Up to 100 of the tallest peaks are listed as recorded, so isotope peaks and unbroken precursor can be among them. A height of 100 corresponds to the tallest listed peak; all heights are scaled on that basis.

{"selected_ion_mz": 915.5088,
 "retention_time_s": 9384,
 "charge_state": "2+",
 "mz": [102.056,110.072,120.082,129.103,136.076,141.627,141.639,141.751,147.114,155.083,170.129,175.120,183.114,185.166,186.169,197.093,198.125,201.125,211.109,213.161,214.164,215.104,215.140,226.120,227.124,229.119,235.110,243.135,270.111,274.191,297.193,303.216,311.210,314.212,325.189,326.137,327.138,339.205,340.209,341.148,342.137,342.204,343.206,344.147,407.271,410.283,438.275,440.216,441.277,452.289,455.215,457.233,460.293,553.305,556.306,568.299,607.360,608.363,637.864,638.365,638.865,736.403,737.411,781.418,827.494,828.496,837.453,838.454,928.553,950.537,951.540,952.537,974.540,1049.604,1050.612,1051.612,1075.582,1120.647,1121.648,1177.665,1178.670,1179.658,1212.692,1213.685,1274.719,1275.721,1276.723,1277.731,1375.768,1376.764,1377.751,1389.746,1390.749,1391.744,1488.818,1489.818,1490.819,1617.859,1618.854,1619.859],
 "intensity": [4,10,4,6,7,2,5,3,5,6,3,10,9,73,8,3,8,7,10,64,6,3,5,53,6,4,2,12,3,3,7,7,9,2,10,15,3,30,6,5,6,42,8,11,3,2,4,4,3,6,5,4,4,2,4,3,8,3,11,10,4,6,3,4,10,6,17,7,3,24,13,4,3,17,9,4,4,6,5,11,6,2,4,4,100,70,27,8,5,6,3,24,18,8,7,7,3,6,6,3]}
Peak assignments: 1274.719: y12 | 185.166: a2 | 1275.721: y12 isotope | 213.161: b2 | 226.120: int PGA | 342.204: b3 | 1276.723: y12 2nd isotope | 950.537: y8 | 1389.746: y13 | 1390.749: y13 isotope | 1049.604: y9 | 837.453: y7 | 326.137: int EVD-H2O | 951.540: y8 isotope | 243.135: int IE | 637.864: y12++ | 344.147: int EVD | 1177.665: y11 | 211.109: int EV-H2O | 175.120: y1 | 325.189: int PGAV | 638.365: y12++ isotope | 1050.612: y9 isotope | 343.206: b3 isotope | 607.360: y5 | 186.169: a2 isotope | 1277.731: y12 3rd isotope | 1391.744: y13 2nd isotope | 1489.818: y14 isotope | 1488.818: y14 | 201.125: int EV-CO | 838.454: y7 isotope | 214.164: b2 isotope | 736.403: y6 | 155.083: int PG | 227.124: int PGA isotope | 1618.854: y15 isotope | 1178.670: y11 isotope | 1617.859: y15 | 1120.647: y10 | 341.148: int DPGA | 1121.648: y10 isotope | 215.140: int LT | 556.306: b5 | 460.293: y4 | 457.233: int IEVD | 1051.612: y9 2nd isotope | 229.119: int EV | 781.418: b8 | 638.865: y12++ 2nd isotope | 952.537: y8 2nd isotope | 102.056: E immonium | 438.275: int PGAVL | 120.082: F immonium | 441.277: b4 | 327.138: int EVD-H2O isotope | 270.111: int DPG | 608.363: y5 isotope | 737.411: y6 isotope | 1619.859: y15 2nd isotope | 274.191: y2 | 1490.819: y14 2nd isotope | 215.104: int VD | 235.110: int FS | 314.212: a3
Leading candidate: VIEVDPGAVLTEFSVVR
Confidence: 99%
Modifications: none | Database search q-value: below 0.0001

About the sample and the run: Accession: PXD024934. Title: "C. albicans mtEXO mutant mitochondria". In terms of species, the sample is from Candida albicans. Conditions of this sample: material: isolated mitochondria; extract: FASP trypsin digest. The digesting enzyme was trypsin. MS2 spectra: HCD, acquired on LTQ Orbitrap Elite.